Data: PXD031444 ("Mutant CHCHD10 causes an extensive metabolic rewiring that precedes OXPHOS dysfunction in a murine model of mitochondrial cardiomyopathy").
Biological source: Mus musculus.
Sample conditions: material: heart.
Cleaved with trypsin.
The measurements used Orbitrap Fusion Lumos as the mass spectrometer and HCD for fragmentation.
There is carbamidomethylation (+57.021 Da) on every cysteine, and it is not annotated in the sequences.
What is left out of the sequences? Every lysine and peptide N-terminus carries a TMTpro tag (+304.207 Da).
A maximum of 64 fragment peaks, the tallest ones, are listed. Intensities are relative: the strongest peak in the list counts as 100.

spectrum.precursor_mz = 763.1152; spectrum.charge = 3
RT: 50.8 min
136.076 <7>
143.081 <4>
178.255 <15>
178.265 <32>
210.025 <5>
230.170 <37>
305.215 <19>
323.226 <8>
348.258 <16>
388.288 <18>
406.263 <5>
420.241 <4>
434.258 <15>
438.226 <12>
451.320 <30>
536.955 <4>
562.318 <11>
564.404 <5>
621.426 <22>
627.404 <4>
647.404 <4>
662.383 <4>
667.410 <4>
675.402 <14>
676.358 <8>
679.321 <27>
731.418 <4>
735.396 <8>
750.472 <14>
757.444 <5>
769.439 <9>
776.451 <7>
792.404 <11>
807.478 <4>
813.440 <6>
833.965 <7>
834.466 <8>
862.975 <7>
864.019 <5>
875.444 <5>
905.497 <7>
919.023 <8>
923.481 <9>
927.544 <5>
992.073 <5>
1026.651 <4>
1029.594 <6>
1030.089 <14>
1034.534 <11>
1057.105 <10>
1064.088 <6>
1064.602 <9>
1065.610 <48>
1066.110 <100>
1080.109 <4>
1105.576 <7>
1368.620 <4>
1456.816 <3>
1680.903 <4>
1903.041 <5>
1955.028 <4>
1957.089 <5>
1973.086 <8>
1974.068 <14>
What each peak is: 305.215: intact tag | 406.263: a1 | 434.258: b1 | 451.320: y1 | 562.318: b2 | 564.404: y2 | 621.426: y3 | 627.404: y6²⁺ | 647.404: a3 | 675.402: b3 | 750.472: y4 | 757.444: p-NH3³⁺ | 769.439: b8²⁺ | 776.451: b4 | 833.965: b9²⁺ | 834.466: b9²⁺ M+1 | 905.497: b5 | 919.023: b11²⁺ | 927.544: y11²⁺ | 1034.534: b6 | 1105.576: b7
Candidates:
1) EQLTEEAKEGIK (confidence 99%)
Mods: only the fixed ones | Elemental formula: C82[13C]21H174N18[15N]6O32 | Mass error: -0.7 ppm | Explained intensity: 30% | Cleavages seen: 11 of 11 | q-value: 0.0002 | Source protein: DnaJ homolog subfamily B member 11 (Dnajb11, Q99KV1) | Location: 329-340 | Organism: Mus musculus | Order not fixed by the main ion series: none